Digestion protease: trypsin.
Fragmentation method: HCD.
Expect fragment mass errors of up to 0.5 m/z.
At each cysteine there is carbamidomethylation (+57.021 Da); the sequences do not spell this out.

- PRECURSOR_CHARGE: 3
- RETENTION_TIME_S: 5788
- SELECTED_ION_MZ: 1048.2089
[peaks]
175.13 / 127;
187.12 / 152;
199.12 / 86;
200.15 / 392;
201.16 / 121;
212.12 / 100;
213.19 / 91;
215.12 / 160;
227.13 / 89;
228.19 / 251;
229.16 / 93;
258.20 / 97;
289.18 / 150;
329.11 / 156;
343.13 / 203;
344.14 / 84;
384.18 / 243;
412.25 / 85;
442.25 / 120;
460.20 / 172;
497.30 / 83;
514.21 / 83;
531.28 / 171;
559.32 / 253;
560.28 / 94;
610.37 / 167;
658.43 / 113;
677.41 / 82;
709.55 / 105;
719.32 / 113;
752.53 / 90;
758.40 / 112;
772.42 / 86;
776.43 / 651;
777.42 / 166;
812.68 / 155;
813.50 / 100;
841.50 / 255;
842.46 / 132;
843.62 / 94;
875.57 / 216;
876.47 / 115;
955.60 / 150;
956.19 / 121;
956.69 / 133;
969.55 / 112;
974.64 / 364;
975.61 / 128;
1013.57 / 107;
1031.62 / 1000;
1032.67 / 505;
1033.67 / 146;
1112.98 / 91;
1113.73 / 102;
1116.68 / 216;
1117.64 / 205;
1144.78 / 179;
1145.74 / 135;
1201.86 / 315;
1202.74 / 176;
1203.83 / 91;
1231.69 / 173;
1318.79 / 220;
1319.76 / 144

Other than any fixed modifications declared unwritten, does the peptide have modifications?
No, none to report.

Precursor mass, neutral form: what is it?
3141.605 Da, i.e. (m/z − 1.00728) × 3.

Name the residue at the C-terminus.
Residue: arginine (R).

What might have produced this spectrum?
SGLAMVVNGSAEPSAQLLVSSIGVVGTAEENR, 99%

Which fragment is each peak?
ion	m/z
y1	175.13
b3	258.20
y2	289.18
b5	460.20
b6	559.32
b6 M+1	560.28
b7	658.43
y14²⁺	709.55
y6	719.32
y7-H2O	758.40
b8	772.42
y7	776.43
y7 M+1	777.42
y8	875.57
y8 M+1	876.47
b11-H2O	969.55
y9	974.64
y9 M+1	975.61
y10-H2O	1013.57
y10	1031.62
y10 M+1	1032.67
b12	1116.68
y11	1144.78
y11 M+1	1145.74
y12	1231.69
y13	1318.79
y13 M+1	1319.76

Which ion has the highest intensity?
m/z 1031.62: y10, the last 10 residues (GVVGTAEENR), charge 1+.

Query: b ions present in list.
b3, b5, b6, b7, b8 and b12.

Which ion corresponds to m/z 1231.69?
The identity of the m/z 1231.69 peak is y12: the last 12 residues (SIGVVGTAEENR), charge 1+.